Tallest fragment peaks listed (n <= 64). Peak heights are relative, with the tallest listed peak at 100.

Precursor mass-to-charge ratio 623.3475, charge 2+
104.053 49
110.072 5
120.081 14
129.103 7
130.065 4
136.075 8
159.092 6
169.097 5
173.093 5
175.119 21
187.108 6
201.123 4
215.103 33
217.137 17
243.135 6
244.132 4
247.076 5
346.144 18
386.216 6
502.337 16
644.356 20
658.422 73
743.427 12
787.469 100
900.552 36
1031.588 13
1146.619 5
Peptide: VDMLEGVTILR
Conf.: 99%
Alternatives: none
Chemical formula: C54H96N14O17S
Explained intensity: 78%
Bond coverage: 7 of 10
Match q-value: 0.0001
Stretches of unproven order: G6-V7, T8-L10
Peaks accounted for: 787.469 = y7, 658.422 = y6, 104.053 = M immonium, 900.552 = y8, 215.103 = b2, 175.119 = y1, 346.144 = b3, 502.337 = y4, 1031.588 = y9, 187.108 = a2, 243.135 = int. LE, 247.076 = int. DM, 1146.619 = y10, 201.123 = int. VT

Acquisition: The digestion used trypsin. The measurements were made on Q Exactive.